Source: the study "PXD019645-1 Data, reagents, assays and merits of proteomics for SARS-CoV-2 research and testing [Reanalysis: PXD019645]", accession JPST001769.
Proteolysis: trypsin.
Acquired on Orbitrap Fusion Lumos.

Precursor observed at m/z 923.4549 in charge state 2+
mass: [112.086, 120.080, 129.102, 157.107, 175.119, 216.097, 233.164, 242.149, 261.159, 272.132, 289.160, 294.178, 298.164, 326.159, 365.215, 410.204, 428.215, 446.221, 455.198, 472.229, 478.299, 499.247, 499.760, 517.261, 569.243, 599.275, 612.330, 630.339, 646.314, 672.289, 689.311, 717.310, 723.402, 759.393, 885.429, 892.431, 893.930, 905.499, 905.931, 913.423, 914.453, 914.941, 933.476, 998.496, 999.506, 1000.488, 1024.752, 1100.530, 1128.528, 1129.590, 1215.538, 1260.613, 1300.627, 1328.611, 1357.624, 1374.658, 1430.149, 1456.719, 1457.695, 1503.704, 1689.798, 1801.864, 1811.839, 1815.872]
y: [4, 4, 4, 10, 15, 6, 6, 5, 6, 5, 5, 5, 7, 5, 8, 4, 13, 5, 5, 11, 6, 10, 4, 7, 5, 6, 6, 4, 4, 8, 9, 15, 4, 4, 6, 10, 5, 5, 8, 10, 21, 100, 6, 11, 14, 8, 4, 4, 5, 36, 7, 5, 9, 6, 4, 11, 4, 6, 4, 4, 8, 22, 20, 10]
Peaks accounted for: 112.086: immonium R-NH3 | 157.107: y1-H2O | 175.119: y1 | 216.097: int SQ | 242.149: int LQ | 272.132: y2-NH3 | 289.160: y2 | 326.159: b2-NH3 | 455.198: b3-NH3 | 472.229: b3 | 499.247: int PVSQS | 569.243: b4-NH3 | 599.275: b10-H2O(2+) | 612.330: int PVSQSL | 689.311: a5 | 717.310: b5 | 913.423: b7 | 914.453: precursor-H2O(2+) | 914.941: precursor-NH3(2+) | 933.476: y8 | 1100.530: a9 | 1128.528: b9 | 1129.590: y10 | 1215.538: b10 | 1260.613: y11 | 1328.611: b11 | 1357.624: y12-NH3 | 1374.658: y12 | 1456.719: b12 | 1503.704: y13 | 1689.798: y14
Interpretation: RWENMPVSQSLQTNR
Match confidence: 99%
PTMs: none
Elemental formula: C77H124N26O25S
Theoretical neutral mass: 1844.8952 Da
Matched intensity: 59%